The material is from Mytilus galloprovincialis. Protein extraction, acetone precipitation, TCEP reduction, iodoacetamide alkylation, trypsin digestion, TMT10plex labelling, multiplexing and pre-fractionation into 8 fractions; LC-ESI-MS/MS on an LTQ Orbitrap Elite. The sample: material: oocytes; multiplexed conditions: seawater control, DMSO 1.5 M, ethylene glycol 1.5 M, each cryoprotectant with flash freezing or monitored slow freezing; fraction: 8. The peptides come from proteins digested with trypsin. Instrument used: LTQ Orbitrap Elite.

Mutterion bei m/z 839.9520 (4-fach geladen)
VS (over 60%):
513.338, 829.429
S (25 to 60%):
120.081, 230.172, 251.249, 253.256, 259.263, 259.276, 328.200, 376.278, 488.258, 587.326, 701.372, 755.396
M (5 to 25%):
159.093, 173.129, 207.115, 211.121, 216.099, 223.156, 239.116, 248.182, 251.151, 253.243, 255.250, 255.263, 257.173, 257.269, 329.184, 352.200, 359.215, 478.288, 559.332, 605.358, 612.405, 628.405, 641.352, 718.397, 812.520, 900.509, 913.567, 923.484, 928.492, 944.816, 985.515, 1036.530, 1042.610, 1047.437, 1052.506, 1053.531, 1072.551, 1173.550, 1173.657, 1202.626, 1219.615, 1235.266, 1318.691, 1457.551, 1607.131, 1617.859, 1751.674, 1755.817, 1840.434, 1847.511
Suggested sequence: (tmt)-EEVNQVGSFVWTHLTNLMETSLVHK(tmt)
Posterior probability: 0.99
Formula: C145[13C]8H240N36[15N]2O44S; Theoretical neutral mass: 3355.7640 Da; Precursor mass error: +4.4 ppm; Explained intensity: 56%; Bonds covered: 17 of 24; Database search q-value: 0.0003; Organism: Mytilus galloprovincialis; Order taken from the database: W11-L17, S21-L22
Identified fragments: {"imm F": 120.081, "imm W": 159.093, "int. TH-CO": 211.121, "int. TN": 216.099, "int. HL-CO": 223.156, "tag ion": 230.172, "int. TH": 239.116, "int. HL": 251.151, "y2++": 257.173, "int. LTN": 329.184, "int. THL": 352.200, "b1": 359.215, "y1": 376.278, "b2": 488.258, "y2": 513.338, "a3": 559.332, "b3": 587.326, "y3": 612.405, "b4": 701.372, "y5": 812.520, "b5": 829.429, "a6": 900.509, "y6": 913.567, "b6": 928.492, "b7": 985.515, "y7": 1042.610, "b8": 1072.551, "y8": 1173.657, "b9": 1219.615, "b10": 1318.691}